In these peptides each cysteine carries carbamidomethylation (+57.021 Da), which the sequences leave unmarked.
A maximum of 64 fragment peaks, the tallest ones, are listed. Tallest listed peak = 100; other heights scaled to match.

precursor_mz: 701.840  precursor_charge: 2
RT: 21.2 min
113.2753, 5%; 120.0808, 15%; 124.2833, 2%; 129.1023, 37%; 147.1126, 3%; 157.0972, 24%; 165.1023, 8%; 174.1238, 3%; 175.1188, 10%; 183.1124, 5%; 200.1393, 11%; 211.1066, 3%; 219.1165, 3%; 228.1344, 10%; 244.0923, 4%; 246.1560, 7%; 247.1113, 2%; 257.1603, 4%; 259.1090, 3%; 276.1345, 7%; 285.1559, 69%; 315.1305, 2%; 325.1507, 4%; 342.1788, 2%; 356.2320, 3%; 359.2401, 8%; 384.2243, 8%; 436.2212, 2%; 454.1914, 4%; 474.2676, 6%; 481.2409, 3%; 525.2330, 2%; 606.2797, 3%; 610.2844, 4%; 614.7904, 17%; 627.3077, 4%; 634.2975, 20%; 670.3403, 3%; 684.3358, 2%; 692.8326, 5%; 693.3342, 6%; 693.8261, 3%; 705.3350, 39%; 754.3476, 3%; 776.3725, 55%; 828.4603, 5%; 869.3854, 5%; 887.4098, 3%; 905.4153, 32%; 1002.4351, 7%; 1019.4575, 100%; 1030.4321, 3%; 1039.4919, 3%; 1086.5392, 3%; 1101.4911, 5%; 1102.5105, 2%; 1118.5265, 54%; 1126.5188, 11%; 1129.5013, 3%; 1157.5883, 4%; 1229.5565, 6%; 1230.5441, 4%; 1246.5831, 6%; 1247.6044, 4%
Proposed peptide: GVQVNEAACDLAR [secure, 99%]
Modified residues: only the fixed ones
Formula: C56H95N19O21S
Calculated monoisotopic mass: 1401.6671 Da
Explained intensity: 81%
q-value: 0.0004
Measured neutral mass: 1401.665 Da
Peptide ends: one end was not made by the enzyme
Order taken from the database: G1-V2
Assignments:
a2 129.1023
b2 157.0972
y1 175.1188
int VQ-28 200.1393
int VQ 228.1344
int NE 244.0923
y2 246.1560
a3 257.1603
b3 285.1559
int NEA 315.1305
int QVN 342.1788
a4 356.2320
y3 359.2401
b4 384.2243
y4 474.2676
b5-17 481.2409
b6-17 610.2844
y11-18^2 614.7904
b6 627.3077
y5 634.2975
precursor-18^2 692.8326
precursor-17^2 693.3342
y6 705.3350
y7 776.3725
y8-18 887.4098
y8 905.4153
y9-17 1002.4351
y9 1019.4575
y10-17 1101.4911
y10 1118.5265
y11-17 1229.5565
y11 1246.5831

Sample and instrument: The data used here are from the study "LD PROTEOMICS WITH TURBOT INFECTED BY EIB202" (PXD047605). The origin of the sample is Scophthalmus maximus. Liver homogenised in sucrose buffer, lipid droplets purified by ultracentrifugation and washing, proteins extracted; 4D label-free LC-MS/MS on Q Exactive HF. Proteins were proteolysed with trypsin. Acquisition details: instrument Q Exactive HF, fragmentation HCD.